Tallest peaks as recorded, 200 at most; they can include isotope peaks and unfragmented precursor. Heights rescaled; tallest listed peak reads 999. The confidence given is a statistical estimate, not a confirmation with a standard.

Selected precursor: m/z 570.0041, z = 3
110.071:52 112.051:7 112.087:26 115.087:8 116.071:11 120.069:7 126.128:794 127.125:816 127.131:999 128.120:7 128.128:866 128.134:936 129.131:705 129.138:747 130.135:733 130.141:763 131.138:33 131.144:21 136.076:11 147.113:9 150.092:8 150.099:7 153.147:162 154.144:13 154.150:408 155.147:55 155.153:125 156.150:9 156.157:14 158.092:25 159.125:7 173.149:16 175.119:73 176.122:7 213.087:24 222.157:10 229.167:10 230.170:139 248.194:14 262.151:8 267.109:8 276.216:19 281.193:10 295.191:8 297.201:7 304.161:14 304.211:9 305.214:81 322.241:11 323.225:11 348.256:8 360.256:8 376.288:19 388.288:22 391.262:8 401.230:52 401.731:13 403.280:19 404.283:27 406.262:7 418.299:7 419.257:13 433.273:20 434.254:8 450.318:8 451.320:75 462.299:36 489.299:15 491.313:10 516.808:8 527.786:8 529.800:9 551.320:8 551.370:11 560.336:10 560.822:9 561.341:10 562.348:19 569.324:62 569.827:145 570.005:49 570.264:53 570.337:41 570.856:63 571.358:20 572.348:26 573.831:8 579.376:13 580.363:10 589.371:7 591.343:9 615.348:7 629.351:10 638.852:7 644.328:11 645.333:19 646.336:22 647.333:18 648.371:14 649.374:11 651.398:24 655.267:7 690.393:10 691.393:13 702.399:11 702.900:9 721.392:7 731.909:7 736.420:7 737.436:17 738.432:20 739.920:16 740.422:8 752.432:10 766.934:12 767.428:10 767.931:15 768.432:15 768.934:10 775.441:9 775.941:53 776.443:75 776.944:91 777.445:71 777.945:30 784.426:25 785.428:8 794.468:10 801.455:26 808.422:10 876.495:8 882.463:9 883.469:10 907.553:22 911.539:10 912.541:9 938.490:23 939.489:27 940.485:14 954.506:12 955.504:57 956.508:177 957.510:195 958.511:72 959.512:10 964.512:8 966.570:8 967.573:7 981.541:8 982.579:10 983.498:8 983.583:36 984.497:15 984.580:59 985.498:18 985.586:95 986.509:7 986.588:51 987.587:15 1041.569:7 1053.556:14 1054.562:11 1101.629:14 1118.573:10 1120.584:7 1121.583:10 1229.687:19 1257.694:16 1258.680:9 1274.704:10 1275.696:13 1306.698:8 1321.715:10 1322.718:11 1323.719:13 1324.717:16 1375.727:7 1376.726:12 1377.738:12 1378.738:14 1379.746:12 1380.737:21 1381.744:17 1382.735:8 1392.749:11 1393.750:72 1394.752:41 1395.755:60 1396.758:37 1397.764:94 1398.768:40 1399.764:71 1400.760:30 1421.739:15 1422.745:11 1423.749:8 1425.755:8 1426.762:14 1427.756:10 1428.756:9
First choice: [TMTpro]-QRPDLGSAQK[TMTpro] - 90%
Modifications: a TMTpro tag on the N-terminus and a TMTpro tag on K10
Mass error: -1.2 ppm
Bond coverage: 7 of 9
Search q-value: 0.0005
Protein match: DNA replication licensing factor MCM4 (MCM4, P33991)
Species: Homo sapiens
Neutral mass: 1706.990 Da
Peak assignments: 451.320 [y1] | 579.376 [y2] | 794.468 [y5] | 907.553 [y6] | 433.273 [b1] | 589.371 [b2] | 295.191 [b2++] | 801.455 [b4] | 401.230 [b4++] | 529.800 [b7++] | 1257.694 [b9] | 629.351 [b9++] | 562.348 [y2-NH3] | 1101.629 [y8-H2O] | 551.320 [y8-H2O++] | 572.348 [b2-NH3] | 784.426 [b4-NH3] | 1041.569 [b7-NH3] | 1229.687 [a9] | 570.005 [prec+++] | 112.087 [R-NH3 immonium] | 305.214 [whole tag] | 126.128 [reporter] | 127.125 [reporter] | 127.131 [reporter] | 128.128 [reporter] | 128.134 [reporter] | 129.131 [reporter] | 129.138 [reporter] | 130.135 [reporter] | 130.141 [reporter] | 131.138 [reporter] | 131.144 [reporter] | 401.731 [b4++ M+1] | 570.337 [prec+++ M+1] | 785.428 [b4-NH3 M+1]

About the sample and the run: Sample species: Homo sapiens. Enzyme used for proteolysis: trypsin. The peptide ions were fragmented by HCD; the mass spectrometer was Orbitrap Exploris 480.